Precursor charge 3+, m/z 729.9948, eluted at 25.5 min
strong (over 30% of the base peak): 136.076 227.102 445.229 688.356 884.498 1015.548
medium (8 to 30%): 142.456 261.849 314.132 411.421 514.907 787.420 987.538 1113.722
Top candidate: QM[Oxidation]NSPFEYC[Carbamidomethyl]DLVTTTTHK
Confidence: possible
Precursor neutral mass: 2186.963 Da
Assignments:
m/z 688.356: y6
m/z 787.420: y7
m/z 1015.548: y9
m/z 136.076: immonium Y

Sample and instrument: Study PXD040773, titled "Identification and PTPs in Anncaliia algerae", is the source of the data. The specimen is from Anncaliia algerae. The sample: material: purified polar tubes from germinated spores; extract: sequential extract: 2.5% SDS, then 2.5% SDS with 100 mM DTT. Enzyme used for proteolysis: trypsin. Fragmentation: HCD; instrument: Q Exactive HF.